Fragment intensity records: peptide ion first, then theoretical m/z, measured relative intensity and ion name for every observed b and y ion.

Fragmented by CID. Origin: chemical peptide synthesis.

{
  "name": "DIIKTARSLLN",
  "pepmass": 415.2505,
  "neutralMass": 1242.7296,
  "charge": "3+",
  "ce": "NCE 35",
  "peaks": [[998.599, 1, "b9"], [902.542, 1, "y8"], [885.515, 1, "b8"], [798.483, 1, "b7"], [774.447, 1, "y7"], [673.399, 1, "y6"], [642.382, 1, "b6"], [602.362, 1, "y5"], [571.345, 1, "b5"], [564.859, 1, "y10²⁺"], [556.345, 100, "b10²⁺"], [508.317, 47, "y9²⁺"], [499.803, 38, "b9²⁺"], [470.297, 1, "b4"], [451.775, 3, "y8²⁺"], [446.261, 1, "y4"], [443.261, 3, "b8²⁺"], [399.745, 2, "b7²⁺"], [387.727, 1, "y7²⁺"], [359.229, 1, "y3"], [342.202, 5, "b3"], [337.203, 4, "y6²⁺"], [321.695, 1, "b6²⁺"], [286.176, 1, "b5²⁺"], [246.145, 2, "y2"], [229.118, 19, "b2"], [133.061, 16, "y1"]]
}

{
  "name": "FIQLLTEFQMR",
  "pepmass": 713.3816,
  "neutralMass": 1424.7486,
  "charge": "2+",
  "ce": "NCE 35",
  "peaks": [[1278.688, 1, "y10"], [1251.644, 11, "b10"], [1165.603, 11, "y9"], [1120.604, 14, "b9"], [1037.545, 27, "y8"], [992.545, 16, "b8"], [924.461, 39, "y7"], [845.477, 17, "b7"], [811.377, 100, "y6"], [716.434, 1, "b6"], [710.329, 3, "y5"], [639.847, 5, "y10²⁺"], [615.386, 63, "b5"], [583.305, 40, "y9²⁺"], [581.286, 54, "y4"], [519.276, 2, "y8²⁺"], [502.302, 27, "b4"], [434.218, 21, "y3"], [389.218, 27, "b3"], [306.159, 16, "y2"], [261.160, 3, "b2"]]
}

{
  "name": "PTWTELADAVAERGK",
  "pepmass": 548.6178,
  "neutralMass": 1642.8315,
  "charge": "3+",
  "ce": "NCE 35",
  "peaks": [[1259.659, 1, "y12"], [1158.611, 1, "y11"], [1155.568, 1, "b11"], [1084.531, 1, "b10"], [1029.569, 1, "y10"], [985.463, 3, "b9"], [916.485, 3, "y9"], [914.425, 6, "b8"], [845.448, 3, "y8"], [799.398, 2, "b7"], [773.897, 41, "y14²⁺"], [749.370, 25, "b14²⁺"], [730.421, 7, "y7"], [728.361, 6, "b6"], [723.373, 100, "y13²⁺"], [720.859, 3, "b13²⁺"], [659.383, 9, "y6"], [630.333, 26, "y12²⁺"], [615.277, 5, "b5"], [579.809, 8, "y11²⁺"], [560.315, 20, "y5"], [515.288, 9, "y10²⁺"], [489.278, 5, "y4"], [486.235, 11, "b4"], [458.746, 9, "y9²⁺"], [423.227, 3, "y8²⁺"], [385.187, 2, "b3"], [365.714, 6, "y7²⁺"], [360.235, 3, "y3"], [330.195, 2, "y6²⁺"], [280.661, 2, "y5²⁺"], [245.143, 1, "y4²⁺"], [204.134, 1, "y2"], [199.108, 5, "b2"]]
}

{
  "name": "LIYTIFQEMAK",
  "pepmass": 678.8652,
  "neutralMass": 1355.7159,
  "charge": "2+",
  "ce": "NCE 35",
  "peaks": [[1243.639, 1, "y10"], [1210.618, 7, "b10"], [1139.581, 8, "b9"], [1130.555, 71, "y9"], [1008.540, 6, "b8"], [967.492, 26, "y8"], [879.497, 8, "b7"], [866.444, 18, "y7"], [753.360, 100, "y6"], [751.439, 7, "b6"], [622.323, 1, "y10²⁺"], [606.292, 15, "y5"], [604.370, 30, "b5"], [565.781, 47, "y9²⁺"], [491.286, 12, "b4"], [484.250, 1, "y8²⁺"], [478.233, 14, "y4"], [433.726, 1, "y7²⁺"], [390.239, 7, "b3"], [377.184, 1, "y6²⁺"], [349.190, 4, "y3"], [303.649, 1, "y5²⁺"], [227.175, 10, "b2"], [218.150, 3, "y2"]]
}

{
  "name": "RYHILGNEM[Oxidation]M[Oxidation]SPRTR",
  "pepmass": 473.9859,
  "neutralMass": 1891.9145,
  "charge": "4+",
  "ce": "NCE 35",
  "peaks": [[1153.509, 1, "y9"], [983.506, 1, "b8"], [910.423, 1, "y7"], [868.914, 1, "y14²⁺"], [854.463, 1, "b7"], [809.385, 1, "b13²⁺"], [787.382, 1, "y13²⁺"], [763.388, 1, "y6"], [740.420, 1, "b6"], [731.334, 1, "b12²⁺"], [718.853, 2, "y12²⁺"], [683.399, 2, "b5"], [662.311, 51, "y11²⁺"], [639.292, 1, "b10²⁺"], [616.353, 1, "y5"], [605.769, 100, "y10²⁺"], [579.612, 2, "y14³⁺"], [577.258, 13, "y9²⁺"], [573.608, 26, "b14³⁺"], [570.315, 28, "b4"], [565.774, 2, "b9²⁺"], [539.926, 1, "b13³⁺"], [529.320, 1, "y4"], [525.257, 2, "y13³⁺"], [520.237, 5, "y8²⁺"], [492.257, 3, "b8²⁺"], [479.571, 1, "y12³⁺"], [457.231, 58, "b3"], [432.268, 1, "y3"], [427.735, 4, "b7²⁺"], [426.530, 1, "b10³⁺"], [404.182, 1, "y10³⁺"], [385.174, 1, "y9³⁺"], [382.198, 1, "y6²⁺"], [377.519, 1, "b9³⁺"], [370.714, 7, "b6²⁺"], [347.160, 1, "y8³⁺"], [342.203, 18, "b5²⁺"], [328.507, 10, "b8³⁺"], [320.172, 2, "b2"], [304.146, 1, "y7³⁺"], [285.661, 20, "b4²⁺"], [276.167, 1, "y2"], [265.164, 1, "y4²⁺"], [255.134, 1, "y6³⁺"], [247.478, 1, "b6³⁺"], [229.119, 4, "b3²⁺"], [228.471, 1, "b5³⁺"], [206.122, 1, "y5³⁺"], [175.119, 1, "y1"], [153.082, 1, "b3³⁺"], [138.587, 1, "y2²⁺"]]
}

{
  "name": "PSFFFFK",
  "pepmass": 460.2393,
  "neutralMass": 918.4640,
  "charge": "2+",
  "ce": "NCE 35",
  "peaks": [[822.419, 90, "y6"], [773.366, 9, "b6"], [735.386, 100, "y5"], [626.297, 8, "b5"], [588.318, 26, "y4"], [479.229, 4, "b4"], [441.250, 11, "y3"], [411.713, 1, "y6²⁺"], [368.197, 1, "y5²⁺"], [332.160, 5, "b3"], [294.181, 8, "y2"], [185.092, 20, "b2"], [147.113, 4, "y1"]]
}

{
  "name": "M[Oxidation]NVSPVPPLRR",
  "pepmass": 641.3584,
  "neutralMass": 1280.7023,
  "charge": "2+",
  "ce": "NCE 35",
  "peaks": [[1134.674, 31, "y10"], [1107.598, 66, "b10"], [1020.631, 48, "y9"], [951.497, 23, "b9"], [921.563, 29, "y8"], [838.413, 7, "b8"], [834.531, 54, "y7"], [741.360, 44, "b7"], [737.478, 11, "y6"], [644.307, 5, "b6"], [638.410, 1, "y5"], [554.303, 23, "b10²⁺"], [545.239, 25, "b5"], [541.357, 13, "y4"], [510.819, 54, "y9²⁺"], [461.285, 51, "y8²⁺"], [448.186, 80, "b4"], [444.304, 9, "y3"], [417.769, 79, "y7²⁺"], [369.243, 13, "y6²⁺"], [361.154, 52, "b3"], [331.220, 23, "y2"], [319.708, 35, "y5²⁺"], [262.086, 100, "b2"]]
}

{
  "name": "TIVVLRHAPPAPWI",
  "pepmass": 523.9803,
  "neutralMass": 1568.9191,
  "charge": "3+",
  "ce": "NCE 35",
  "peaks": [[1252.752, 1, "b12"], [1155.700, 1, "b11"], [890.557, 1, "b8"], [819.520, 1, "b7"], [734.943, 1, "y13²⁺"], [719.919, 100, "b13²⁺"], [682.461, 1, "b6"], [680.377, 1, "y6"], [678.401, 12, "y12²⁺"], [628.867, 1, "y11²⁺"], [626.880, 8, "b12²⁺"], [583.324, 1, "y5"], [579.333, 5, "y10²⁺"], [578.353, 40, "b11²⁺"], [542.835, 1, "b10²⁺"], [526.360, 1, "b5"], [522.791, 1, "y9²⁺"], [494.309, 1, "b9²⁺"], [486.271, 1, "y4"], [445.782, 2, "b8²⁺"], [444.740, 1, "y8²⁺"], [415.234, 8, "y3"], [413.276, 1, "b4"], [410.264, 1, "b7²⁺"], [318.181, 2, "y2"], [314.207, 1, "b3"], [215.139, 2, "b2"]]
}

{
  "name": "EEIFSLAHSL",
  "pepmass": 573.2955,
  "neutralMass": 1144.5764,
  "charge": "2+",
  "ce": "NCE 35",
  "peaks": [[1014.489, 2, "b9"], [927.457, 4, "b8"], [887.499, 20, "y8"], [790.398, 3, "b7"], [774.414, 67, "y7"], [719.361, 6, "b6"], [627.346, 100, "y6"], [606.277, 3, "b5"], [540.314, 56, "y5"], [519.245, 9, "b4"], [508.774, 8, "y9²⁺"], [507.748, 33, "b9²⁺"], [444.253, 17, "y8²⁺"], [427.230, 80, "y4"], [387.711, 7, "y7²⁺"], [372.177, 10, "b3"], [356.193, 31, "y3"], [314.177, 1, "y6²⁺"], [259.092, 16, "b2"], [219.134, 9, "y2"]]
}

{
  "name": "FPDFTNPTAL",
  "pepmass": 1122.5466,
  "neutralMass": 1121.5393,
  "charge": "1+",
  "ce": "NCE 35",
  "peaks": [[991.452, 97, "b9"], [975.478, 7, "y9"], [920.415, 22, "b8"], [878.425, 3, "y8"], [819.367, 6, "b7"], [763.398, 6, "y7"], [722.314, 100, "b6"], [616.330, 6, "y6"], [608.271, 9, "b5"], [515.282, 14, "y5"], [507.224, 6, "b4"], [401.239, 20, "y4"], [360.155, 10, "b3"]]
}

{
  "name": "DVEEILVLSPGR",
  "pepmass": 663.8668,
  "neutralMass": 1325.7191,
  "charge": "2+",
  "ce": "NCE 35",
  "peaks": [[1152.615, 1, "b11"], [1112.631, 1, "y10"], [998.540, 43, "b9"], [983.588, 2, "y9"], [911.508, 88, "b8"], [854.546, 1, "y8"], [798.424, 23, "b7"], [741.462, 5, "y7"], [699.356, 10, "b6"], [628.378, 10, "y6"], [586.272, 8, "b5"], [556.819, 1, "y10²⁺"], [529.309, 15, "y5"], [492.298, 1, "y9²⁺"], [473.188, 2, "b4"], [416.225, 100, "y4"], [371.235, 1, "y7²⁺"], [344.145, 1, "b3"], [329.193, 29, "y3"], [232.140, 1, "y2"], [215.103, 1, "b2"]]
}

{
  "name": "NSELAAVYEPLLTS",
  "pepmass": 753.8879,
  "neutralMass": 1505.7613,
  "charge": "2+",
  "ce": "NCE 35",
  "peaks": [[1401.726, 1, "b13"], [1305.694, 1, "y12"], [1300.678, 18, "b12"], [1187.594, 5, "b11"], [1176.651, 2, "y11"], [1074.510, 1, "b10"], [1063.567, 6, "y10"], [992.530, 19, "y9"], [977.457, 24, "b9"], [921.493, 100, "y8"], [848.415, 47, "b8"], [822.424, 72, "y7"], [685.352, 60, "b7"], [659.361, 53, "y6"], [586.283, 62, "b6"], [530.318, 25, "y5"], [515.246, 11, "b5"], [444.209, 4, "b4"], [433.266, 1, "y4"], [331.125, 2, "b3"], [320.182, 2, "y3"]]
}

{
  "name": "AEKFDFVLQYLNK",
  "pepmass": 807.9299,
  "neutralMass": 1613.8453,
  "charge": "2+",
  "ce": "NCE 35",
  "peaks": [[1468.747, 8, "b12"], [1414.773, 4, "y11"], [1354.704, 24, "b11"], [1286.678, 71, "y10"], [1241.620, 15, "b10"], [1139.609, 62, "y9"], [1078.557, 26, "b9"], [1024.583, 53, "y8"], [950.498, 28, "b8"], [877.514, 30, "y7"], [837.414, 32, "b7"], [778.446, 59, "y6"], [772.411, 8, "y12²⁺"], [738.346, 15, "b6"], [734.877, 2, "b12²⁺"], [707.890, 100, "y11²⁺"], [665.362, 29, "y5"], [643.843, 1, "y10²⁺"], [621.314, 1, "b10²⁺"], [591.277, 32, "b5"], [570.308, 1, "y9²⁺"], [537.303, 34, "y4"], [512.795, 1, "y8²⁺"], [476.250, 23, "b4"], [439.261, 1, "y7²⁺"], [419.211, 1, "b7²⁺"], [374.240, 9, "y3"], [329.182, 4, "b3"], [261.156, 7, "y2"]]
}

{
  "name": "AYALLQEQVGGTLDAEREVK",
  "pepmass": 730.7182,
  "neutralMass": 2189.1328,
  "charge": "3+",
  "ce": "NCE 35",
  "peaks": [[1530.780, 1, "b15"], [1530.776, 1, "y14"], [1273.675, 1, "y12"], [1231.632, 1, "b12"], [1174.606, 1, "y11"], [1130.584, 1, "b11"], [1117.585, 1, "y10"], [1073.563, 1, "b10"], [1060.563, 1, "y9"], [1060.055, 1, "y19²⁺"], [1016.541, 2, "b9"], [978.523, 74, "y18²⁺"], [972.987, 1, "b18²⁺"], [959.516, 1, "y8"], [943.005, 48, "y17²⁺"], [917.473, 1, "b8"], [908.465, 1, "b17²⁺"], [886.463, 100, "y16²⁺"], [846.432, 1, "y7"], [829.921, 84, "y15²⁺"], [789.414, 3, "b7"], [765.892, 31, "y14²⁺"], [701.370, 12, "y13²⁺"], [660.372, 6, "b6"], [660.367, 6, "y5"], [637.341, 6, "y12²⁺"], [587.807, 8, "y11²⁺"], [559.296, 3, "y10²⁺"], [532.313, 12, "b5"], [531.325, 1, "y4"], [480.261, 1, "y8²⁺"], [423.719, 1, "y7²⁺"], [419.229, 12, "b4"], [375.224, 1, "y3"], [306.145, 16, "b3"], [266.166, 1, "y4²⁺"], [246.181, 1, "y2"], [235.108, 8, "b2"]]
}